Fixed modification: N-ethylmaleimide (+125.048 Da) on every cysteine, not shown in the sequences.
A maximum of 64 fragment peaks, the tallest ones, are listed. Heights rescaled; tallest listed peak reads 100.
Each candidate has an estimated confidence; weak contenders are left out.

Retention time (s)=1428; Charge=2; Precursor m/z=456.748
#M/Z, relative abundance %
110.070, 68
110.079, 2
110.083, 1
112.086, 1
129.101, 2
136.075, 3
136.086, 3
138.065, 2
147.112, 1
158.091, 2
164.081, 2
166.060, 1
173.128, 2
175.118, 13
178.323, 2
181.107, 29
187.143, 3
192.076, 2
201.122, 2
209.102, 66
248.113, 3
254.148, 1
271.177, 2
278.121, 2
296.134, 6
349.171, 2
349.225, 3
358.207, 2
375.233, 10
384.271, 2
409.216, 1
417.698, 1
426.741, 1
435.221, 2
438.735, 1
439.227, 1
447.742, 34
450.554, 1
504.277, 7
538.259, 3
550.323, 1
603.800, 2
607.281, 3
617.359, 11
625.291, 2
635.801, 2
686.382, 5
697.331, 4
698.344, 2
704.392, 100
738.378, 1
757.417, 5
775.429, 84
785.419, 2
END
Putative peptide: HASIESLR
Conf.: likely, 65%
Other candidates: HASLESLR, long shot, 35%
Ion assignments (best match):
175.12: y1+
375.23: y3+
504.28: y4+
617.36: y5+
704.39: y6+
775.43: y7+
209.10: b2+
296.13: b3+
409.22: b4+
538.26: b5+
625.29: b6+
738.38: b7+
158.09: y1-NH3+
271.18: y2-NH3+
358.21: y3-NH3+
686.38: y6-H2O+
757.42: y7-H2O+
278.12: b3-H2O+
607.28: b6-H2O+
181.11: a2+
447.74: precursor-H2O++
173.13: SI-CO internal
201.12: SI internal
110.07: imm(H)
112.09: imm(R-NH3)

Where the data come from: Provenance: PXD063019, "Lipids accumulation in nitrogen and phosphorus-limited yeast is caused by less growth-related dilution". The study covers Yarrowia lipolytica and Rhodotorula toruloides. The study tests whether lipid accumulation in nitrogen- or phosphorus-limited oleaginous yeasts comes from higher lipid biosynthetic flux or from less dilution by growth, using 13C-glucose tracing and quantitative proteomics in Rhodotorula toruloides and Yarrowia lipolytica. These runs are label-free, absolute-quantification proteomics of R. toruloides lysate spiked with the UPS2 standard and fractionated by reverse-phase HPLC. Recorded for this sample: strain: IFO0880; material: cells; method: label-free data-dependent acquisition, Orbitrap Fusion Lumos. enzyme=trypsin. Fragmentation was done with HCD.